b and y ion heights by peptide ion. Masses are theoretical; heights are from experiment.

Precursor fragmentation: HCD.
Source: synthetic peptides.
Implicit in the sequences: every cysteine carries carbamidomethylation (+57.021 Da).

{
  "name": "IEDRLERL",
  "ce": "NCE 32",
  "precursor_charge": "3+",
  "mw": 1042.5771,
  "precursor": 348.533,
  "mz": [132.102,243.134,288.203,343.719,401.233,417.246,456.749,465.754,514.262,530.330],
  "intensity": [7,3,13,33,36,38,17,100,7,22],
  "ion": ["y1","b2","y2","y5++","y6++","y3","b7++","y7++","b4","y4"]
}

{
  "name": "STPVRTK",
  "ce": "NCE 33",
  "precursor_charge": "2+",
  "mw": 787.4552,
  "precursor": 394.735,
  "mz": [147.113,189.087,248.160,300.695,351.219,404.262,503.330,600.383],
  "intensity": [3,14,2,70,2,11,29,100],
  "ion": ["y1","b2","y2","y5++","y6++","y3","y4","y5"]
}

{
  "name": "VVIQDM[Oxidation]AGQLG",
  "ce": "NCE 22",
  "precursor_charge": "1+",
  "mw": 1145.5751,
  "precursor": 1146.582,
  "mz": [440.287,555.314,592.276,702.349,707.303,773.386,830.408,835.361,948.445,958.466,1071.550],
  "intensity": [1,3,8,15,11,26,16,15,17,67,100],
  "ion": ["b4","b5","y6","b6","y7","b7","b8","y8","y9","b9","b10"]
}

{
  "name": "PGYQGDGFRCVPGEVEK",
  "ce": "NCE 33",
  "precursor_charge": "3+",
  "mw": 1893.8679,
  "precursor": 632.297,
  "mz": [147.113,155.081,276.155,318.145,329.674,375.224,446.203,504.266,561.288,569.740,618.252,619.275,639.319,658.341,667.801,675.273,696.312,696.832,725.343,757.409,760.833,789.372,810.367,870.904,874.888,899.415,917.440,1073.541,1138.474,1237.542,1277.631,1449.679,1520.659],
  "intensity": [37,66,33,27,2,22,14,2,4,14,13,25,42,51,4,1,11,12,50,2,40,34,10,39,4,100,4,1,2,15,3,5,2],
  "ion": ["y1","b2","y2","b3","y6++","y3","b4","y4","y5","b10++","b6","b11++","y11++","y6","b12++","b7","b13++","y12++","y13++","y7","b14++","y14++","b15++","y15++","b16++","y16++","y8","y9","b10","b11","y11","y13","b14"]
}

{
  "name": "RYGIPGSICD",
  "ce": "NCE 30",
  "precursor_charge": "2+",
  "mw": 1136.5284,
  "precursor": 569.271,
  "mz": [134.045,294.075,366.195,377.193,407.159,490.277,502.753,587.330,644.352,648.266,731.383,844.468,1004.498],
  "intensity": [5,100,6,5,6,89,2,2,7,54,35,73,3],
  "ion": ["y1","y2","b7++","b3","y3","b4","b9++","b5","b6","y6","b7","b8","b9"]
}

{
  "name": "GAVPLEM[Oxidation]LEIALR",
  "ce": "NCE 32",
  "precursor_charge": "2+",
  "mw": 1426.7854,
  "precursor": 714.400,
  "mz": [129.066,175.119,228.134,288.203,325.187,359.240,472.324,495.768,552.310,600.836,650.371,714.451,861.486,990.529,1103.613,1200.666],
  "intensity": [2,5,6,3,2,8,8,1,2,100,4,11,11,21,8,26],
  "ion": ["b2","y1","b3","y2","b4","y3","y4","y8++","y9++","y10++","y11++","y6","y7","y8","y9","y10"]
}